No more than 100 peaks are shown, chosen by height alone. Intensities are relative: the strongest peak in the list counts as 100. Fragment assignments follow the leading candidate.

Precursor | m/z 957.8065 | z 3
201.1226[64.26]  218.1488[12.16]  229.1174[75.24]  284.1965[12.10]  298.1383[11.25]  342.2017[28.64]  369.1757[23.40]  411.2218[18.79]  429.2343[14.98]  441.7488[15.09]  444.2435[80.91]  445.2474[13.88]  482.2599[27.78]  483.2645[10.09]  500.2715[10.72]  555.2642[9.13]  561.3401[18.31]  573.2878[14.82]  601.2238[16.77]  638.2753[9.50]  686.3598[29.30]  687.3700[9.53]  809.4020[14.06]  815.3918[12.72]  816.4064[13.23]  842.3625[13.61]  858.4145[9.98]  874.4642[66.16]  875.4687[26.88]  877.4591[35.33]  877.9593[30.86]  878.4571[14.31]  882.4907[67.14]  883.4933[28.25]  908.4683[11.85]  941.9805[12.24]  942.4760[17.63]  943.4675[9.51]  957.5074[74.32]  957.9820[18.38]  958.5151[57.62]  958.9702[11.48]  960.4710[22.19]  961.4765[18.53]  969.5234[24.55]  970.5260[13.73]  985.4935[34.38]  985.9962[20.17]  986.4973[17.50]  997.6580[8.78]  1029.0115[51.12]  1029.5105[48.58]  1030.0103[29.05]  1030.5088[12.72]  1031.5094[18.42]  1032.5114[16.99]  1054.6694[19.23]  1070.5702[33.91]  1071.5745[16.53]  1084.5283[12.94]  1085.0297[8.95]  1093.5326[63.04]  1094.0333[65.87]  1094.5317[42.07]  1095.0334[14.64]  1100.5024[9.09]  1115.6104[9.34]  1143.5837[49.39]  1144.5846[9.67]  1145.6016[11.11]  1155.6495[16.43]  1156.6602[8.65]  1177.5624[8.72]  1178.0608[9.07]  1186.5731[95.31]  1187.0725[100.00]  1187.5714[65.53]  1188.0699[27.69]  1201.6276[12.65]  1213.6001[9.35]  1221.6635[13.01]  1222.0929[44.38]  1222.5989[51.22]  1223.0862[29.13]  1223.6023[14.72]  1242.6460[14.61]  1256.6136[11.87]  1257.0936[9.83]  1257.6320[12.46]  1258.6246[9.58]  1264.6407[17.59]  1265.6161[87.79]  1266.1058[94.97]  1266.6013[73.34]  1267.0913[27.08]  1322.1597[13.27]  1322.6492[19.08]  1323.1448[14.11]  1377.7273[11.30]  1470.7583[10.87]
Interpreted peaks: y2 218.1488, y4 444.2435, y5 573.2878, y8 882.4907, y8^2+ 441.7488, y9 969.5234, y10 1070.5702, y16^2+ 877.4591, y17^2+ 941.9805, y18^2+ 985.4935, y19^2+ 1029.0115, y21^2+ 1186.5731, y22^2+ 1222.0929, y23^2+ 1265.6161, y24^2+ 1322.1597, b2 229.1174, b3 342.2017, b4 429.2343, b5 500.2715, b7 815.3918, b20^2+ 1093.5326, y21-H2O^2+ 1177.5624, y23-H2O^2+ 1256.6136, y23-NH3^2+ 1257.0936, b4-H2O 411.2218, b5-H2O 482.2599, b20-H2O^2+ 1084.5283, a2 201.1226, internal PEA 298.1383, y4 isotope 445.2474, b5-H2O isotope 483.2645, y16^2+ isotope 877.9593, y16^2+ 2nd isotope 878.4571, y8 isotope 883.4933, y17^2+ isotope 942.4760, y9 isotope 970.5260, y18^2+ isotope 985.9962, y18^2+ 2nd isotope 986.4973, y19^2+ isotope 1029.5105, y19^2+ 2nd isotope 1030.0103, y19^2+ 3rd isotope 1030.5088, y10 isotope 1071.5745, b20-H2O^2+ isotope 1085.0297, b20^2+ isotope 1094.0333, b20^2+ 2nd isotope 1094.5317, b20^2+ 3rd isotope 1095.0334, y21-H2O^2+ isotope 1178.0608, y21^2+ isotope 1187.0725, y21^2+ 2nd isotope 1187.5714, y21^2+ 3rd isotope 1188.0699, y22^2+ isotope 1222.5989
Possible sequences: {"DLLSAWESSEPLRDAMTSPVLEPEAK": "99%"}
Modified residues: none; Molecular formula: C125H199N31O44S; Share of listed intensity explained: 61%; Cleavages seen: 15 of 25

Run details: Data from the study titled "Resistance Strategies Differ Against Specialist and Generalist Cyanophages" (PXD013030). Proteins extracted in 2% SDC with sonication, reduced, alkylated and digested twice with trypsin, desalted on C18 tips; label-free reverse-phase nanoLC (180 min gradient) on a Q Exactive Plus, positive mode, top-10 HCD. The proteins had been digested by trypsin. Fragmentation | HCD.